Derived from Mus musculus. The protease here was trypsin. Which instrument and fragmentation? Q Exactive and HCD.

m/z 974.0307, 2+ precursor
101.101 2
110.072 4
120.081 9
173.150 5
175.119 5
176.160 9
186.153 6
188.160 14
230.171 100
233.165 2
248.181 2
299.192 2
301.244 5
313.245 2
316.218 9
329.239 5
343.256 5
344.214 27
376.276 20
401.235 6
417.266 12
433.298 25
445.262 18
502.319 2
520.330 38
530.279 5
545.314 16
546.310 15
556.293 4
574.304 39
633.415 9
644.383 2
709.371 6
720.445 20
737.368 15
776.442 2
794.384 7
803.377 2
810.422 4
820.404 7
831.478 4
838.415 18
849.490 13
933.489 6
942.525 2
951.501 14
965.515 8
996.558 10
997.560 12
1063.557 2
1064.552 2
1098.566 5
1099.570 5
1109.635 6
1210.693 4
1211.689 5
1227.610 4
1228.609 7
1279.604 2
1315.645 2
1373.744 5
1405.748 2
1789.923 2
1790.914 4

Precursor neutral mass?
1946.047 Da, where the mass equals 2 times (m/z − 1.00728).

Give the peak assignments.
120.08 is imm F; 230.17 is whole tag; 316.22 is a1; 344.21 is b1; 376.28 is y1; 417.27 is a2; 433.30 is y2; 445.26 is b2; 502.32 is y3-18; 520.33 is y3; 546.31 is a3; 556.29 is b3-18; 574.30 is b3; 633.42 is y4; 709.37 is a4; 720.45 is y5; 737.37 is b4; 810.42 is a5; 820.40 is b5-18; 831.48 is y6-18; 838.42 is b5; 849.49 is y6; 933.49 is b6-18; 951.50 is b6; 965.52 is parent-17^2; 996.56 is y7; 997.56 is y7+i; 1098.57 is b7; 1099.57 is b7+i; 1109.64 is y8; 1210.69 is y9; 1211.69 is y9+i; 1227.61 is b8; 1373.74 is y10

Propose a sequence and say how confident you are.
[TMT6plex]-NTEYTLFESISGK[TMT6plex], 99%